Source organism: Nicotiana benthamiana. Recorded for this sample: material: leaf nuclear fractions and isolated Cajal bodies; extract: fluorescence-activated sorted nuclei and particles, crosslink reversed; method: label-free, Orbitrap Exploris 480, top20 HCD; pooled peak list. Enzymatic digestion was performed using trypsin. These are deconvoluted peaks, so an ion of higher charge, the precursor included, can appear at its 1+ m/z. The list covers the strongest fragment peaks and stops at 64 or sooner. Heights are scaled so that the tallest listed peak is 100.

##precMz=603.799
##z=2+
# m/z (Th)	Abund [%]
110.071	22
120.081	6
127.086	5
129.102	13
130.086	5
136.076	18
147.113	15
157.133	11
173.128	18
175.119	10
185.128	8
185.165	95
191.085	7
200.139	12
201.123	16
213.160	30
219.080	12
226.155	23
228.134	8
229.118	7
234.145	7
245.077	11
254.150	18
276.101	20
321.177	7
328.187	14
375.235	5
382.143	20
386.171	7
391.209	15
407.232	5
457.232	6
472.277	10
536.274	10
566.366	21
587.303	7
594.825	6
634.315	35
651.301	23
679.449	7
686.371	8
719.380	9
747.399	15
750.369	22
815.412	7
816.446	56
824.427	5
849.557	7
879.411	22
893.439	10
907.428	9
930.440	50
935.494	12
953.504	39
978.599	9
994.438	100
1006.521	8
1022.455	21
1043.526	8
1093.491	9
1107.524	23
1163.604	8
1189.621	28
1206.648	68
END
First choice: VLDEVDEM[+15.9949]LK
Assignment confidence: 0.99
Explained intensity: 41% | Cleavages seen: 8 of 9 | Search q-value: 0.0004 | Neutral mass: 1205.583 Da
What each peak is:
129.102  y1-18
130.086  y1-17
147.113  y1
185.165  a2
213.160  b2
328.187  b3
407.232  y3
457.232  b4
472.277  y4-64
536.274  y4
587.303  y5-64
651.301  y5
686.371  y6-64
750.369  y6
815.412  y7-64
879.411  y7
930.440  y8-64
994.438  y8
1043.526  y9-64
1107.524  y9